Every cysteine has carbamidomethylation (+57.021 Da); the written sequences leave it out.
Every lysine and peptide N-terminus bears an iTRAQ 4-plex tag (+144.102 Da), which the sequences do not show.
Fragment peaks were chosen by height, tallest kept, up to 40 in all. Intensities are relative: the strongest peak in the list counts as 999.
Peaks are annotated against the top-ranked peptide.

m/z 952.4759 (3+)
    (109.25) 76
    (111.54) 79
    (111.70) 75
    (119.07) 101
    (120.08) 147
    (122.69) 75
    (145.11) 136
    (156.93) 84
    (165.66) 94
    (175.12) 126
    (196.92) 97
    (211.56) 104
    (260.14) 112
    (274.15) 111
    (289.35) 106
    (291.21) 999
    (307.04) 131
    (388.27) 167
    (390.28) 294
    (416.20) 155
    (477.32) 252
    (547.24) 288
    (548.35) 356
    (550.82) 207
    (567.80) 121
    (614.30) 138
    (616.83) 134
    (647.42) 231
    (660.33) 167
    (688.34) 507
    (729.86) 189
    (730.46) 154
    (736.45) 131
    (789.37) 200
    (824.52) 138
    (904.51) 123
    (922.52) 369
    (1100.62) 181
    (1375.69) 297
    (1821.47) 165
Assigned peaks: 120.08 -> F immonium; 145.11 -> intact tag; 274.15 -> b1+; 291.21 -> y1+; 390.28 -> y2+; 477.32 -> y3+; 548.35 -> y4+; 550.82 -> b8++; 647.42 -> y5+; 688.34 -> b10++; 729.86 -> b11-H2O++; 730.46 -> y6-CH4SO+; 736.45 -> b5-NH3+; 824.52 -> b6+; 1100.62 -> b8+; 1375.69 -> b10+
Possible peptides:
1) EIRPLAFECDTLDNNEM(+15.99)VASVK (highly likely, 90%)
Chemical formula: C116[13C]6H199N31[15N]2O41S2; Calculated mass: 2854.4085 Da; Precursor mass error: -0.9 ppm; From protein: Sperm acrosome membrane-associated protein 1 (Spaca1, Q9DA48); Location: 185-206; Organism: Mus musculus; Stretches of unproven order: I2-A6, F7-E8, C9-D10, T11-M17

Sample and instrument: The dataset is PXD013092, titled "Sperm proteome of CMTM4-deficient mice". The sample was taken from Mus musculus. Recorded for this sample: material: sperm; itraq mix: Cmtm4 knockout and wild type. Protease for the digest: trypsin. Recorded on Q Exactive.